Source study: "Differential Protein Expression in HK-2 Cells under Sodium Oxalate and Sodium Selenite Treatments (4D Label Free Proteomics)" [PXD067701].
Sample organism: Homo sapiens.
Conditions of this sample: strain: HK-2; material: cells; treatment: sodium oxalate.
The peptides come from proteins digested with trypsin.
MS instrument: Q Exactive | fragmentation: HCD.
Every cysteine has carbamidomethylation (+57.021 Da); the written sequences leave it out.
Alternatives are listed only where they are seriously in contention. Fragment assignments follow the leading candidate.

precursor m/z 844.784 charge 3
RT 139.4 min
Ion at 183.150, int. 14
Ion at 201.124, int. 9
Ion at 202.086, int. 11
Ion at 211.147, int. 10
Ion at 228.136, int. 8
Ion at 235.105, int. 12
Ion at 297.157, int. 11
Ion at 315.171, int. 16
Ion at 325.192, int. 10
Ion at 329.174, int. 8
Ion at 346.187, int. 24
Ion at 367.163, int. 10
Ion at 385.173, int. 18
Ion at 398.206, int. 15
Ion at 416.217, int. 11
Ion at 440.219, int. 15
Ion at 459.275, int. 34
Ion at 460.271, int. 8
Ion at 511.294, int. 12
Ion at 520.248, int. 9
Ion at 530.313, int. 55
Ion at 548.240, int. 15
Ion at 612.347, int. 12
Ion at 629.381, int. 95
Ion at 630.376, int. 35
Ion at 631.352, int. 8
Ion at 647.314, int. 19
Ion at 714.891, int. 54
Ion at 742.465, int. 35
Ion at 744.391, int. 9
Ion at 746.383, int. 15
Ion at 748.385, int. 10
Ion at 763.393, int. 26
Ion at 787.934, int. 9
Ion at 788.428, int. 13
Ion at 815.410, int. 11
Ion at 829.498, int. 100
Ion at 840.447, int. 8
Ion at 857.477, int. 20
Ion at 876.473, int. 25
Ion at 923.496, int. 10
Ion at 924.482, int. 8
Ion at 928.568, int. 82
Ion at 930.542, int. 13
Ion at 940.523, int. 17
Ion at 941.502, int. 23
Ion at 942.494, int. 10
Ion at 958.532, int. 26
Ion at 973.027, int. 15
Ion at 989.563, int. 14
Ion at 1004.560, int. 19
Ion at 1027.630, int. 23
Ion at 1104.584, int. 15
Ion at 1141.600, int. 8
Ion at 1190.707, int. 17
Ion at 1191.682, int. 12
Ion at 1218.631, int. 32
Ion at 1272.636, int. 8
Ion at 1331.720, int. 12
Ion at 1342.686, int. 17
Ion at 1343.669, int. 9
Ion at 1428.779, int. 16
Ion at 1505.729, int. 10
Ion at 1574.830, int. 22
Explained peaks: 815.410 = y13-H2O++, 924.482 = y15++, 973.027 = y16++, 1004.560 = y8, 1141.600 = y9, 1272.636 = y10
Candidates, best first:
- SAVDTNPLSLYVMHPFWNTIVK 55%